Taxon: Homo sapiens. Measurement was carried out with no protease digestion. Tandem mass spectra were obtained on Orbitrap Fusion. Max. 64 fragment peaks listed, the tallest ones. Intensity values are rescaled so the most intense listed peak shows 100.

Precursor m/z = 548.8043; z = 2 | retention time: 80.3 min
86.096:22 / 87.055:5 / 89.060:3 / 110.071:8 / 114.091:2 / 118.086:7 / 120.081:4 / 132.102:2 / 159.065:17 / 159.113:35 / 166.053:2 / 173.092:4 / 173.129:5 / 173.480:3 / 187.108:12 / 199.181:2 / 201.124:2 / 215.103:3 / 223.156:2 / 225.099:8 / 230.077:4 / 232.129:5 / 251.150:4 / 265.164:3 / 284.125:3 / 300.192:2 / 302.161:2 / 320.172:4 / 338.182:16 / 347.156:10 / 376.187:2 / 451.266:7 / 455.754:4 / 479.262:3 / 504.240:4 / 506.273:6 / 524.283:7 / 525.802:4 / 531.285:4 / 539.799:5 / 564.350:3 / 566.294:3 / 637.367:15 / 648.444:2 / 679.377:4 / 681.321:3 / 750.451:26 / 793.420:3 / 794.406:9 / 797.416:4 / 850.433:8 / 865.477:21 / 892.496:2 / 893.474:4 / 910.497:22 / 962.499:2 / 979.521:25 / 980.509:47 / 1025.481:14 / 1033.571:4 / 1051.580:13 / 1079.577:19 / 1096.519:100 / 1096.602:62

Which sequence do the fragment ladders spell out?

The precursor sits at m/z 548.8043 with charge 2+, so the neutral mass is 1095.594 Da.

y ladder, starting at 19.018 for water plus a proton, read from the C-terminus:
y1 118.086: +99.068 = V
y2 232.129: +114.043 = N
y3 347.156: +115.027 = D
y(n) 797.416: +450.260 = unidentified residues
y(n) 910.497: +113.081 = L/I
Between the last y ion and the whole peptide (MH+): 186.10 = a gap (could be S + V, in either order)

b ions, from the N-terminus, starting at a proton (1.007):
b2 187.108: +186.101 = a gap (could be S + V, in either order)
b3 300.192: +113.084 = L/I
b5 524.283: +224.091 = a gap (could be H + S, in either order)
b6 637.367: +113.084 = L/I
b7 750.451: +113.084 = L/I
b8 865.477: +115.026 = D
b9 979.521: +114.044 = N
The gap from the last b ion to the whole peptide (MH+, less water) is 99.07, which corresponds to V

Partial sequence: <gap 186.101>L<gap 224.091>LLDNV. Each L may be isoleucine.

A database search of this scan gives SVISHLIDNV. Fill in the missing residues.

Gap 186.101 -> SV (186.100)
Gap 224.091 -> SH (224.091)
Whole peptide: calculated 1095.592 Da, measured 1095.594.

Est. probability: 99%
Ion assignments:
ion	m/z
y1 +V	118.086
y2 +N	232.129
y3 +D	347.156
y7	797.416
y8 +I	910.497
y8^2	455.754
b2 +SV	187.108
b3 +I	300.192
b5 +SH	524.283
b6 +L	637.367
b7 +I	750.451
b8 +D	865.477
b9 +N	979.521
y2-17	215.103
y8-18	892.496
y8-17	893.474
b5-18	506.273
b9-17	962.499
a2	159.113
precursor-18^2	539.799
precursor	1096.602
int ISH-18	320.172
int ISH	338.182
int ISHL	451.266
int HLID	479.262
Imm-L/I	86.096
Imm-N	87.055
Imm-H	110.071